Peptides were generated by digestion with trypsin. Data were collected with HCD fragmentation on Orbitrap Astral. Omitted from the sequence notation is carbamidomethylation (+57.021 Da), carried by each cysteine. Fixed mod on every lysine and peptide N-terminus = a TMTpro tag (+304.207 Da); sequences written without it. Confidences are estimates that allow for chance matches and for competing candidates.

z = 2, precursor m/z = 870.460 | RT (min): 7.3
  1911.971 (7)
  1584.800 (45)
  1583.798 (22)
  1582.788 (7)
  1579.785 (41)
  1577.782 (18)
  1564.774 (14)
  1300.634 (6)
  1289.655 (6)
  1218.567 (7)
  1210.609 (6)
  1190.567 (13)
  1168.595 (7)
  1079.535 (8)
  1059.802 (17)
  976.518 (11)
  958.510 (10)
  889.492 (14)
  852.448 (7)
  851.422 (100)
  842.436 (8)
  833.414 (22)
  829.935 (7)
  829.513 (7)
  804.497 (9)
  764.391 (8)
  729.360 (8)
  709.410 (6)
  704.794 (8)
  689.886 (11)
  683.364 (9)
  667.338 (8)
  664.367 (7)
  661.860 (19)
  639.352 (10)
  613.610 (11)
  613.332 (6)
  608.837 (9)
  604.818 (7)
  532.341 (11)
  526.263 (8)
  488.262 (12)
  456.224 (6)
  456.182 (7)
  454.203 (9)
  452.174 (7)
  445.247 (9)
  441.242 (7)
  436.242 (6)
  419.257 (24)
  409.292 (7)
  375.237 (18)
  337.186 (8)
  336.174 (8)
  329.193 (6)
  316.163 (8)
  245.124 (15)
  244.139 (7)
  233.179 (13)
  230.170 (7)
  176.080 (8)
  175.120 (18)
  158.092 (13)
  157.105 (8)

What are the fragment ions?
- y1-NH3, 158.092
- y1, 175.120
- y2-H2O, 244.139
- y2-NH3, 245.124
- y3, 375.237
- b1, 419.257
- b2, 532.341
- y5, 667.338
- y6, 764.391
- y7-H2O, 833.414
- y7, 851.422
- b5, 889.492
- b6-H2O, 958.510
- b6, 976.518
- y9, 1079.535
- y10-H2O, 1190.567

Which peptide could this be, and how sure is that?
NIEIDSPYEISR
Est. probability: 0.99
Next best: nothing close

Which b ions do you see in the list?
b1, b2, b5 and b6.